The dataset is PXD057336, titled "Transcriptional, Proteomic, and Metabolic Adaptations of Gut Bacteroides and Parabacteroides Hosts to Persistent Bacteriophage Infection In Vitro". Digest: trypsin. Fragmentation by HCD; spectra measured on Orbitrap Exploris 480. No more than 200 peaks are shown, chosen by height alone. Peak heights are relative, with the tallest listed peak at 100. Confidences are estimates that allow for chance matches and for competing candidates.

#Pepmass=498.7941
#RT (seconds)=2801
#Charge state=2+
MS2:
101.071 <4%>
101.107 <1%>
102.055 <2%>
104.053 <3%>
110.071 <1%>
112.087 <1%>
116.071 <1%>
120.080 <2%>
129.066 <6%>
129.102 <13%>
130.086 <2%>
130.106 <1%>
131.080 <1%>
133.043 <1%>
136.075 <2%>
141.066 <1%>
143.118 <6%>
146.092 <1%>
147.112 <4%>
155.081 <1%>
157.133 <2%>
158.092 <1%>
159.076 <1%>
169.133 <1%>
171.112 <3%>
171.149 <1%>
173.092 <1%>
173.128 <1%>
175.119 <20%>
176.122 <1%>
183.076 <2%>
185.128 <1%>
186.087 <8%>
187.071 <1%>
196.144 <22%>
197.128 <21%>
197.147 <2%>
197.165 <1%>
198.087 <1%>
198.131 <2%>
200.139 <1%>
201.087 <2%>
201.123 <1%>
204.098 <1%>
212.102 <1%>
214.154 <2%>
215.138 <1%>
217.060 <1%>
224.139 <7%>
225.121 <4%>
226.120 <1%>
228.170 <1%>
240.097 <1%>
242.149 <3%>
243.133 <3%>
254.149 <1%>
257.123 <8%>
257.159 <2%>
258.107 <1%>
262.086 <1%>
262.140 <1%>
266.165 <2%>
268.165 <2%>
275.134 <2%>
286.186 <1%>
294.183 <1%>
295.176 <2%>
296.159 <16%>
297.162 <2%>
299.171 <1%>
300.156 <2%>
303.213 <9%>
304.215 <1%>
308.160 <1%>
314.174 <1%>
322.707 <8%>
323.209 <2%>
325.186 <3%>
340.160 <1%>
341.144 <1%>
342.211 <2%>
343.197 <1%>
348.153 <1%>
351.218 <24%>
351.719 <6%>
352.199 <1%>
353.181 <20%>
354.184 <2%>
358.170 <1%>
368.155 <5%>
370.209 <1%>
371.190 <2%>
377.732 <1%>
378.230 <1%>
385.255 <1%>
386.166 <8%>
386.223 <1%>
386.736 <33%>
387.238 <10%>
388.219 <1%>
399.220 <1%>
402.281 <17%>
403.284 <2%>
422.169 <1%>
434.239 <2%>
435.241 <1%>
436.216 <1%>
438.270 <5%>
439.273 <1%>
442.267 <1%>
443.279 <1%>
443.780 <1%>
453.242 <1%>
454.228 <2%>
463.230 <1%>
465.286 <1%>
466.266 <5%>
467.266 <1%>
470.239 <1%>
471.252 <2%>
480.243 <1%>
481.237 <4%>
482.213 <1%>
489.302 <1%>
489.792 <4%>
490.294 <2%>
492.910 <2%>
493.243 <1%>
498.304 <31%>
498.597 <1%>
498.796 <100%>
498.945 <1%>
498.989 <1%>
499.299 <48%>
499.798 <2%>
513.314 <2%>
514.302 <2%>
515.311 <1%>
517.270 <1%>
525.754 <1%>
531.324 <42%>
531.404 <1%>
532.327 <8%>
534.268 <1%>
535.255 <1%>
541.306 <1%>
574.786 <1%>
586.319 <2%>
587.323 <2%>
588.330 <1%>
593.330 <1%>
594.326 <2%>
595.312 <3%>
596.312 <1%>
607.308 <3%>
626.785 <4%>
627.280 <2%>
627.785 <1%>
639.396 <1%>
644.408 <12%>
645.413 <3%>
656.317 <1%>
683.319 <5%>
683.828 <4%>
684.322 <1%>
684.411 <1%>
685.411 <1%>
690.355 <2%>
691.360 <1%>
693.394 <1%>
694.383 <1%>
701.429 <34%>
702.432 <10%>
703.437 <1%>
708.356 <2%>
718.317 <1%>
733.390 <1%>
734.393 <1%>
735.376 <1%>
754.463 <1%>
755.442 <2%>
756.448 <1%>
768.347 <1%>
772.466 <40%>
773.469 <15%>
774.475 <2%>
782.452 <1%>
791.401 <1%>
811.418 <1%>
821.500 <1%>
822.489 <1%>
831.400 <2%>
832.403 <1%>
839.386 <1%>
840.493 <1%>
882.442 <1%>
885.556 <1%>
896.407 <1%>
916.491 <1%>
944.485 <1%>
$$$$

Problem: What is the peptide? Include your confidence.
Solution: (-17.03)-QLQLLDRK [secure]

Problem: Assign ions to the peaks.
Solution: immonium Q 101.071, immonium K 101.107, immonium R-NH3 112.087, y1-H2O 129.102, y1-NH3 130.086, y1-H2O isotope 130.106, y1 147.112, a2 197.128, LQ-CO internal 214.154, b2 225.121, LQ internal 242.149, y4-H2O++ 257.159, y4++ 266.165, y2-NH3 286.186, y2 303.213, y2 isotope 304.215, y5++ 322.707, y5++ isotope 323.209, a3 325.186, b3 353.181, b3 isotope 354.184, y6-H2O++ 377.732, y6-H2O++ isotope 378.230, y6++ 386.736, y6++ isotope 387.238, a4 438.270, a4 isotope 439.273, y7++ 443.279, y7++ isotope 443.780, b4 466.266, b4 isotope 467.266, p-H2O++ 489.792, p-H2O++ isotope 490.294, LLDR internal 498.304, p++ 498.796, p++ isotope 499.299, p++ 2nd isotope 499.798, y4-H2O 513.314, y4-NH3 514.302, y4 531.324, y4 isotope 532.327, y5 644.408, y5 isotope 645.413, y6-NH3 755.442, y6-NH3 isotope 756.448, y6 772.466, y6 isotope 773.469, y6 2nd isotope 774.475, y7 885.556